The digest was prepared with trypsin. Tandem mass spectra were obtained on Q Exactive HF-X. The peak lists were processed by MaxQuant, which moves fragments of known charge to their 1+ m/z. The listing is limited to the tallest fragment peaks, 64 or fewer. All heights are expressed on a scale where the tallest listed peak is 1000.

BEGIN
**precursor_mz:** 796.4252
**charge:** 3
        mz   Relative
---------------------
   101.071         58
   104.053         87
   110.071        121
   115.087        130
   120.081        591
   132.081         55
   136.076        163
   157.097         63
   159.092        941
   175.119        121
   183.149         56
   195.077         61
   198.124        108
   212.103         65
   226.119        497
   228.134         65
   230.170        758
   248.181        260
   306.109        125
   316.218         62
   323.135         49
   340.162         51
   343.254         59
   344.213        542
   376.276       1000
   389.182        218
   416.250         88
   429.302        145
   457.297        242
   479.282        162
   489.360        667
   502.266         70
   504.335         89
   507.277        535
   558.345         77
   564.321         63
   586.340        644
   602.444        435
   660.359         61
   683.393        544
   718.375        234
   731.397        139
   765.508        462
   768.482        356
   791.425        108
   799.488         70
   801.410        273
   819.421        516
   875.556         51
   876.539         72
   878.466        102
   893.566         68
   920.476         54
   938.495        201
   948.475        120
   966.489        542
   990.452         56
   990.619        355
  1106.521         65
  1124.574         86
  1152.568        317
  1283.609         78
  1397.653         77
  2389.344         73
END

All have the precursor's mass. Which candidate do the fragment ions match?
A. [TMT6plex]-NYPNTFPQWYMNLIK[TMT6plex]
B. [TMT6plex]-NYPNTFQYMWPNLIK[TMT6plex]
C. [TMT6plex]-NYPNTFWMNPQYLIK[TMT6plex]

Choose C, [TMT6plex]-NYPNTFWMNPQYLIK[TMT6plex]. Matched b and y ions by option: 8 for A, 8 for B and 14 for C.

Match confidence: 0.99
Peak annotations: 376.276 is y1; 159.092 is W immonium; 230.170 is cleaved tag; 489.360 is y2; 120.081 is F immonium; 344.213 is b1; 966.489 is b6; 507.277 is b2; 819.421 is b5; 226.119 is PQ internal; 765.508 is y4; 602.444 is y3; 990.619 is y6; 1152.568 is b7; 801.410 is b5-H2O; 718.375 is b4; 389.182 is PQY internal; 938.495 is a6; 136.076 is Y immonium; 479.282 is a2; 948.475 is b6-H2O; 791.425 is a5; 198.124 is PQ-CO internal; 104.053 is M immonium; 1124.574 is a7; 1283.609 is b8; 1397.653 is b9; 876.539 is y5-NH3; 502.266 is PQYL internal; 893.566 is y5; 212.103 is PN internal; 316.218 is a1; 101.071 is Q immonium; 340.162 is NPQ internal